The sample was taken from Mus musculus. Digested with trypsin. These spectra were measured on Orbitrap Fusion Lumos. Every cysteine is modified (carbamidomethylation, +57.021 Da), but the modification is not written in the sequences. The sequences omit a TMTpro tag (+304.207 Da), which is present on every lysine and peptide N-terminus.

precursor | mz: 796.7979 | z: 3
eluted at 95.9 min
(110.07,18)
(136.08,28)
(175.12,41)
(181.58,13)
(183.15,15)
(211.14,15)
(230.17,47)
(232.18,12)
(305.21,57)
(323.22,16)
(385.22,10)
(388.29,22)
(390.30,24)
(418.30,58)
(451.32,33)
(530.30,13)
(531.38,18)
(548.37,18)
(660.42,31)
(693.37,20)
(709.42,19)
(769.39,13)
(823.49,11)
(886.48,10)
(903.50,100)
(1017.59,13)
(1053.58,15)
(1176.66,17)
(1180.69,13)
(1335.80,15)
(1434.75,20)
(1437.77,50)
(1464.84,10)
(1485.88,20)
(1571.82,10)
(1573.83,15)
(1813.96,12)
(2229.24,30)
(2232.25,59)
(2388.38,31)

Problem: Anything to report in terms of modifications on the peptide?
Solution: No.

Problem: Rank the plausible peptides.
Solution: LLEYTEKPLYQNLR
Estimated probability: 99%

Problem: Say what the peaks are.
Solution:
immonium Y: 136.08
y1: 175.12
internal PL-CO: 183.15
internal PL: 211.14
intact tag: 305.21
y3-NH3: 385.22
a1: 390.30
b1: 418.30
y4: 530.30
b2: 531.38
b3: 660.42
y5: 693.37
b4: 823.49
y7-NH3: 886.48
y7: 903.50
b6: 1053.58
y8: 1335.80
y9: 1464.84
b7: 1485.88
prec: 2388.38

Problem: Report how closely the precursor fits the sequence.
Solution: Expected m/z 796.7976; deviation +0.4 ppm.

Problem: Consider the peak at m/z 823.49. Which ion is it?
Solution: The ion at m/z 823.49 is b4, corresponding to the first 4 residues (LLEY), charge 1+.

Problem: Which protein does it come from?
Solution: Serine/threonine-protein kinase VRK1 (Vrk1, Q80X41), residues 308 to 321.